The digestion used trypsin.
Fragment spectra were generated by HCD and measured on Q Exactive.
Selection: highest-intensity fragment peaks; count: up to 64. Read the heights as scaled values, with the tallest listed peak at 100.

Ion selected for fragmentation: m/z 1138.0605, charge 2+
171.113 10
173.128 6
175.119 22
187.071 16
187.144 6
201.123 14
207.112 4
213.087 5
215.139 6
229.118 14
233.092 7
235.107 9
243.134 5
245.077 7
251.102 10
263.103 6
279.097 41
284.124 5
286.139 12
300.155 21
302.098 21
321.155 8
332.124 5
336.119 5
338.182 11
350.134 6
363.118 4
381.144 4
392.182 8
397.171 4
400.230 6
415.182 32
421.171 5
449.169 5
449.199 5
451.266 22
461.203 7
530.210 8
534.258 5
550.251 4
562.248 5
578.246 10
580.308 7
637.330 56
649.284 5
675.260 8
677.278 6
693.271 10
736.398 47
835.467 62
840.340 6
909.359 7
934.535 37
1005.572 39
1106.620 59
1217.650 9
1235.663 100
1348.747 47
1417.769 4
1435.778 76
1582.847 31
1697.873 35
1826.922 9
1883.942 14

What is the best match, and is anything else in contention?
YDLGEDFSIETAVVVGELYR, probability 0.99

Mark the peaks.
171.113 int(LG); 173.128 int(SI-CO); 175.119 y1; 187.071 int(GE); 201.123 int(SI); 207.112 int(FS-CO); 215.139 int(IE-CO); 229.118 int(DL); 235.107 int(FS); 243.134 int(IE); 245.077 int(ED); 251.102 a2; 263.103 int(DF); 279.097 b2; 286.139 int(DLG); 300.155 int(LGE); 302.098 int(GED); 321.155 y2-NH3; 332.124 int(DFS-H2O); 338.182 y2; 350.134 int(DFS); 392.182 b3; 415.182 int(DLGE); 449.169 int(GEDF); 449.199 b4; 451.266 y3; 550.251 a5; 578.246 b5; 580.308 y4; 637.330 y5; 675.260 b6-H2O; 693.271 b6; 736.398 y6; 835.467 y7; 840.340 b7; 909.359 b8-H2O; 934.535 y8; 1005.572 y9; 1106.620 y10; 1217.650 y11-H2O; 1235.663 y11; 1348.747 y12; 1417.769 y13-H2O; 1435.778 y13; 1582.847 y14; 1697.873 y15; 1826.922 y16; 1883.942 y17

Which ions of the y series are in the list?
y1, y2, y3, y4, y5, y6, y7, y8, y9, y10, y11, y12, y13, y14, y15, y16 and y17.

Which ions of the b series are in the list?
b2, b3, b4, b5, b6 and b7.

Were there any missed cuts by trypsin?
No missed cleavages.